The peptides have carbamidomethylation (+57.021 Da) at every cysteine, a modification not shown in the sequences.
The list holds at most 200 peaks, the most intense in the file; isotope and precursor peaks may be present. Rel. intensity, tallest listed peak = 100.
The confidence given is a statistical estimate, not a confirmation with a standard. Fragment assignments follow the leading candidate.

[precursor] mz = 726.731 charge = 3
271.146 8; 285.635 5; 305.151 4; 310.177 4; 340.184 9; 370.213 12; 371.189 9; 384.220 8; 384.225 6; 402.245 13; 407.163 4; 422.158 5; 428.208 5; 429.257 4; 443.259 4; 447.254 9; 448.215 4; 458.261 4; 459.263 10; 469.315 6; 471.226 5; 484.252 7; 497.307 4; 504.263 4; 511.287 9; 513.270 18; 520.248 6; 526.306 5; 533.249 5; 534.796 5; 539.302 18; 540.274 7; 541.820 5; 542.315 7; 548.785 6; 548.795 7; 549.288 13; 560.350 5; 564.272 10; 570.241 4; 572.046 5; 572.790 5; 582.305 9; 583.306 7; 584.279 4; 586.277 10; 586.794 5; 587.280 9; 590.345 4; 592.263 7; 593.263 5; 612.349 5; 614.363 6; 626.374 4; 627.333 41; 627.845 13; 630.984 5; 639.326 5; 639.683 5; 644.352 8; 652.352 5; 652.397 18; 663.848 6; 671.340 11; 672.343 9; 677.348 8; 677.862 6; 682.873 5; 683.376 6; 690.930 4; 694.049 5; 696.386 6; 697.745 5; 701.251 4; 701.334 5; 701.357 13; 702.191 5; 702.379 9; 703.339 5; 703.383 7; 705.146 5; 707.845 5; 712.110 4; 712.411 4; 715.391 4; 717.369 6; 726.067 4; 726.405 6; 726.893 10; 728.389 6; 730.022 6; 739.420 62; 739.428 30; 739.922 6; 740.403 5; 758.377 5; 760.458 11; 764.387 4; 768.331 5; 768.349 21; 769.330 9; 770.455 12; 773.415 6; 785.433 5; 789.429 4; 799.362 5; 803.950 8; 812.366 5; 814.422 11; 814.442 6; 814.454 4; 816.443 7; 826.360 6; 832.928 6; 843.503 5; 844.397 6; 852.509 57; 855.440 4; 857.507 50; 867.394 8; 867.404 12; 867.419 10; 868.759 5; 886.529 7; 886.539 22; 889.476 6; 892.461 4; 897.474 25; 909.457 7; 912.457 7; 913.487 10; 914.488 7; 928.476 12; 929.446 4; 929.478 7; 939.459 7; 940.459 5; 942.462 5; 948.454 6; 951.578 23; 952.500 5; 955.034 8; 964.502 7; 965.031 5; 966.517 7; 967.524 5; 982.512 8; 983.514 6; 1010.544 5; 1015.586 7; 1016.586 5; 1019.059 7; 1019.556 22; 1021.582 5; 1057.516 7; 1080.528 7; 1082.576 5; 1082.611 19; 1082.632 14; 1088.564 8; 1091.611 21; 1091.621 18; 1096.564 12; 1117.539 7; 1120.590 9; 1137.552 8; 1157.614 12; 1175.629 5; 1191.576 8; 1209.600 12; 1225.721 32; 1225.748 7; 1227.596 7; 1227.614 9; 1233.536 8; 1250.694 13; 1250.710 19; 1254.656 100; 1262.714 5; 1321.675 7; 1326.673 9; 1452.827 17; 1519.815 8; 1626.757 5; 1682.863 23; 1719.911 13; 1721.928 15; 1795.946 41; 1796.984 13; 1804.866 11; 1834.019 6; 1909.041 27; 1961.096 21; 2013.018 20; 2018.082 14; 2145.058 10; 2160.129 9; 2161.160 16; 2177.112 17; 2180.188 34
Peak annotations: 402.245 y3, 539.302 y4, 652.397 y5, 739.420 y6, 370.213 y6²⁺, 852.509 y7, 951.578 y8, 1082.611 y9, 541.820 y9²⁺, 1250.710 y11, 682.873 y12²⁺, 803.950 y14²⁺, 1834.019 y16, 458.261 b4, 701.357 b6, 814.422 b7, 928.476 b8, 513.270 b9²⁺, 1096.564 b10, 548.795 b10²⁺, 1227.596 b11, 1326.673 b12, 663.848 b12²⁺, 504.263 b9-H2O²⁺, 540.274 b10-NH3²⁺, 1209.600 b11-H2O, 683.376 y12²⁺ M+1, 929.478 b8 M+1
Sequence: TDKINELNPAMVISLHINR
Confidence: 99%
Calculated mass: 2177.1627 Da
Measured neutral mass: 2177.171 Da
Probable second peptide in the scan: ASSAGNVVFNNSMR/2 at m/z 727.35, with 587.280 b7, 768.349 y6, 867.419 y7, 1080.528 y9, 1137.552 y10

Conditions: Sampled organism(s): Chryseobacterium nematophagum. Sample details: material: culture supernatant (secreted proteins); genotype: wild type; time: overnight culture; extract: TCA precipitation. The peptides result from digestion with trypsin. The experiment used timsTOF HT as its mass spectrometer.